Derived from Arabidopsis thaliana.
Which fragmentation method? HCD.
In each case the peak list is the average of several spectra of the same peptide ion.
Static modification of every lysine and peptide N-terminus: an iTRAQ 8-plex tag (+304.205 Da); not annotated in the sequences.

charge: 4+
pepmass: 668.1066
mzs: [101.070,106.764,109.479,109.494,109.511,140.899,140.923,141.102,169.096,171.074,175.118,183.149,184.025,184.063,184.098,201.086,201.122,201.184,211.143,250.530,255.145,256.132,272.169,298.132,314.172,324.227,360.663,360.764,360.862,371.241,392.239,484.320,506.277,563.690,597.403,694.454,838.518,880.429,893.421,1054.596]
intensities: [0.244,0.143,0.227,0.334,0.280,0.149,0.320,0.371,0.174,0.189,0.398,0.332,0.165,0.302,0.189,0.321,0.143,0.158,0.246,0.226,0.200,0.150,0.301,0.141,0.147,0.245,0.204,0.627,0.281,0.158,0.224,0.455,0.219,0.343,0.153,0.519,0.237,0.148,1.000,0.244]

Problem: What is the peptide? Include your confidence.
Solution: SNQGSDLAELQPASEGSPLLVPR
Probability correct: 99%

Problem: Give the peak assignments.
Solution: 101.070 is imm. Q; 175.118 is y1; 255.145 is y2-NH3; 272.169 is y2; 314.172 is internal LAE; 324.227 is internal PLL; 371.241 is y3; 392.239 is b1; 484.320 is y4; 506.277 is b2; 597.403 is y5; 694.454 is y6; 838.518 is y8; 893.421 is b6; 1054.596 is y10